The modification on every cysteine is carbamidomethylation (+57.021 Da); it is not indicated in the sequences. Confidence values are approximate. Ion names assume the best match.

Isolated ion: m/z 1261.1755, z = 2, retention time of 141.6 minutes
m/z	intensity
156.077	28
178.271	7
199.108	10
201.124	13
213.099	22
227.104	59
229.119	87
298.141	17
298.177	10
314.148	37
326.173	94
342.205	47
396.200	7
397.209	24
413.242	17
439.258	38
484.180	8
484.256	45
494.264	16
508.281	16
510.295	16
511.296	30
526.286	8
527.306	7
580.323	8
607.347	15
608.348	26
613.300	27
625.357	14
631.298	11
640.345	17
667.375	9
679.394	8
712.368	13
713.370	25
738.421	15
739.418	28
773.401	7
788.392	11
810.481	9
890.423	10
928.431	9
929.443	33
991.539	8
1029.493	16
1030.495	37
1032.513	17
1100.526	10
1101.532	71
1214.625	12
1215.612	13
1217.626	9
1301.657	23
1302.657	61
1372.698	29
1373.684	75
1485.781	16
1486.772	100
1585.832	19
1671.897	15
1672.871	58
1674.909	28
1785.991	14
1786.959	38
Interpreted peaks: internal-PEV 326.173, b2 229.119, b3 342.205, y5 484.256, internal-PEVL 439.258, y3 314.148, y1 156.077, y6 613.300, internal-APEV 397.209, y2 213.099, b4 413.242, internal-APE 298.141, b5 510.295, y10 1029.493, internal-PEVLSV 625.357, y7 712.368, a2 201.124, y11 1100.526, y9 928.431, internal-PEVLS 526.286
Candidate sequences:
1. VEIAPEVLSVIASIATSEVEGITGH, probability 0.99
Formula: C111H185N27O39
Precursor mass error: +1.6 ppm
Backbone bonds with an ion: 13 of 24
Measured neutral mass: 2520.336 Da
Order not fixed by the main ion series: V1-E2, E6-I14, S17-E18, G21-I22

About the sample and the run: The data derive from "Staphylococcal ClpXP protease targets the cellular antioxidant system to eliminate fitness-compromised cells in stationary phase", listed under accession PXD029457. The material is from Staphylococcus aureus. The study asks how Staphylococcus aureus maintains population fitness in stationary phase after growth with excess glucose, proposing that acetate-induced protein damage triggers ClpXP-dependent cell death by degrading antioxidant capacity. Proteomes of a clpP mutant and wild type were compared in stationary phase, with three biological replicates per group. Enzyme: trypsin. MS/MS acquired on Orbitrap Fusion Lumos.